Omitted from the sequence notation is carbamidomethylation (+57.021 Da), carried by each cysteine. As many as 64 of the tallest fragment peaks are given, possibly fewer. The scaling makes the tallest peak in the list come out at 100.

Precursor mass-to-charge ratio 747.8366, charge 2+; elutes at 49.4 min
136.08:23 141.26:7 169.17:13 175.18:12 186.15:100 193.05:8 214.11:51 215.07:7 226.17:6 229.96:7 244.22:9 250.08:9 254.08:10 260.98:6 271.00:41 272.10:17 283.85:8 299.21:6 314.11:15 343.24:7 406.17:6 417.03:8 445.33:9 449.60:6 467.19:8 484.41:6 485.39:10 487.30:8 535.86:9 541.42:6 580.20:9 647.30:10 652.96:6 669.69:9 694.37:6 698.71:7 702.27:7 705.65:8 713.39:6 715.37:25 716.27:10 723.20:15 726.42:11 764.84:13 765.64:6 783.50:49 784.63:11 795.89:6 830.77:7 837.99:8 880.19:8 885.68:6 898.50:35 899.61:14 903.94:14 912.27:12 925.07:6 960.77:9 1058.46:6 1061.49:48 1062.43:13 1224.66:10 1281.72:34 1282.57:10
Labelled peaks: 136.08 [Y immonium]; 175.18 [y1]; 186.15 [a2]; 214.11 [b2]; 254.08 [b3-NH3]; 271.00 [b3]; 343.24 [y3]; 406.17 [a4]; 580.20 [b5-NH3]; 694.37 [b6-H2O]; 726.42 [y6]; 783.50 [y7]; 784.63 [y7 13C]; 898.50 [y8]; 899.61 [y8 13C]; 1061.49 [y9]; 1062.43 [y9 13C]; 1224.66 [y10]; 1281.72 [y11]; 1282.57 [y11 13C]
Plausible peptides:
#1 NVGYYDGGYYAPR (99%)
Monoisotopic mass: 1493.6575 Da; Precursor mass error: +0.7 ppm; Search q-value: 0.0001; Species: Methylorubrum extorquens; Residues the ladder does not order: N1-V2, G8-Y10, A11-P12

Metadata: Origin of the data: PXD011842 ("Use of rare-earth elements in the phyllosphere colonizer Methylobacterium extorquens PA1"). The sample comes from Methylorubrum extorquens PA1. Sample details: strain: PA1; material: bacterial cells. For digestion, trypsin was used. The spectra come from Orbitrap Fusion, and fragmentation was by HCD. Expect fragment mass errors of up to 0.5 m/z.